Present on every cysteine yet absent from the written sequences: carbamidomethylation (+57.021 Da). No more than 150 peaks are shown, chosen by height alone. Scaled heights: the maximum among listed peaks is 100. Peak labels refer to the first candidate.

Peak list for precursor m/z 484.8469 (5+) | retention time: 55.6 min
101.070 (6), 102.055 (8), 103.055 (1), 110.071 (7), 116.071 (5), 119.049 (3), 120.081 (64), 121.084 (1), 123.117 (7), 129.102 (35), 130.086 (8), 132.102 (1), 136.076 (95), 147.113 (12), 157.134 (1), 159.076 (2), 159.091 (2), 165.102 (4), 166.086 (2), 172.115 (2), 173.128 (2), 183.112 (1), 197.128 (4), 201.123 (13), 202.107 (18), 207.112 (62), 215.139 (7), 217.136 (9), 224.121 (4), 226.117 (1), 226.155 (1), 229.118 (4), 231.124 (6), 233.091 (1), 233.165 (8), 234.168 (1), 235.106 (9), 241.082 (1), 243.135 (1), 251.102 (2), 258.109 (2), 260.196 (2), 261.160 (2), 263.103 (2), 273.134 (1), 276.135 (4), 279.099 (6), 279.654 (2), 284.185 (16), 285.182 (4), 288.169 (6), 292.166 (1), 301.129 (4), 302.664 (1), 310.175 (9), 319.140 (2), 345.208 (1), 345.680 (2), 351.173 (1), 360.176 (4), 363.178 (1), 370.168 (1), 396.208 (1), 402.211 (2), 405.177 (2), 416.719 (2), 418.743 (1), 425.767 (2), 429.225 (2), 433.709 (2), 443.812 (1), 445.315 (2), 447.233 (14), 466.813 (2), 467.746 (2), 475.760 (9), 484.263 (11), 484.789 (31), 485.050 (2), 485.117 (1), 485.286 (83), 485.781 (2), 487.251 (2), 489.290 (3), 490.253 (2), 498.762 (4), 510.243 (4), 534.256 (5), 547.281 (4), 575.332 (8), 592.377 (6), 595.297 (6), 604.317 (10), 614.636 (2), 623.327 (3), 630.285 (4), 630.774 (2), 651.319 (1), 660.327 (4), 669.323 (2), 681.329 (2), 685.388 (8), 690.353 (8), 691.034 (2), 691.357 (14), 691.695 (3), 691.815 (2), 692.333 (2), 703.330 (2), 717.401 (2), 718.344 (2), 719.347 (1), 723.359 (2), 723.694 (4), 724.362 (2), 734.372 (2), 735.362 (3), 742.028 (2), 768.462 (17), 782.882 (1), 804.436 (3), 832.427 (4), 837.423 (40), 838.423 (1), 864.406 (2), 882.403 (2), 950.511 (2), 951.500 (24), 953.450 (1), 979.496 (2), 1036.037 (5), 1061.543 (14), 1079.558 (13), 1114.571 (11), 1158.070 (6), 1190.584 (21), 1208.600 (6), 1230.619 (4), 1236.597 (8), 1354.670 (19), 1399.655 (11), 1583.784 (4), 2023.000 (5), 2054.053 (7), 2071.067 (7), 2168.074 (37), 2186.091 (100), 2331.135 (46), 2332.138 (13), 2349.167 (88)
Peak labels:
* 147.11 = y1 +K
* 310.18 = y2 +Y
* 447.23 = y3 +H
* 224.12 = y3^2+
* 575.33 = y4 +K
* 288.17 = y4^2+
* 690.35 = y5 +D
* 345.68 = y5^2+
* 837.42 = y6 +F
* 950.51 = y7 +I
* 475.76 = y7^2+
* 1079.56 = y8 +E
* 604.32 = y9^2+ +Q
* 1354.67 = y10 +F
* 734.37 = y11^2+ +I
* 2071.07 = y16
* 1036.04 = y16^2+
* 691.03 = y16^3+
* 2186.09 = y17 +D
* 2349.17 = y18 +Y
* 235.11 = b2 +AY
* 953.45 = b8
* 1583.78 = b13
* 129.10 = y1-H2O
* 130.09 = y1-NH3
* 292.17 = y2-H2O
* 429.23 = y3-H2O
* 279.65 = y4-NH3^2+
* 1061.54 = y8-H2O
* 1190.58 = y9-NH3
* 595.30 = y9-H2O^2+
* 669.32 = y10-NH3^2+
* 782.88 = y12-H2O^2+
* 2054.05 = y16-NH3
* 2168.07 = y17-H2O
* 2331.14 = y18-H2O
* 207.11 = a2
* 201.12 = internal-DI-CO
* 215.14 = internal-EI-CO
* 229.12 = internal-DI
* 233.17 = internal-IF-CO
* 243.14 = internal-EI
* 251.10 = internal-YD-CO
* 258.11 = internal-QE
* 261.16 = internal-IF
* 263.10 = internal-FD
* 273.13 = internal-HY-CO
* 276.14 = internal-FQ
* 279.10 = internal-YD
* 301.13 = internal-HY
* 405.18 = internal-FQE
* 489.29 = internal-GRFK
* 101.07 = imm(Q)
* 102.06 = imm(E)
* 110.07 = imm(H)
* 120.08 = imm(F)
* 136.08 = imm(Y)
* 121.08 = imm(F) iso1
* 234.17 = internal-IF-CO iso1
* 838.42 = y6 iso1
* 2332.14 = y18-H2O iso1
Hits: {"AYDGRFKDIFQEIFDKHYK": "99%"}
Chemical formula: C114H162N28O31; Calculated monoisotopic mass: 2419.1961 Da; Cleavages seen: 14 of 18; Protein: Isocitrate dehydrogenase [NADP], mitochondrial (Idh2, P54071); Taxon: Mus musculus; Residues the ladder does not order: G4-D8

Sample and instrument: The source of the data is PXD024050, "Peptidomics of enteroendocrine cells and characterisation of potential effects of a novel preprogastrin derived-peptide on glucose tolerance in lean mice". The specimen is from Mus musculus. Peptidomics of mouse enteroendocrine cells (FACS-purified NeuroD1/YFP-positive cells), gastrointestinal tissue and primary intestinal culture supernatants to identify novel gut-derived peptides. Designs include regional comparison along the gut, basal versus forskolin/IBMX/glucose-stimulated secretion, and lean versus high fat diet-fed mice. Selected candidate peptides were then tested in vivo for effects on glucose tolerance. The samples were not digested with a protease. Data acquired on Q Exactive.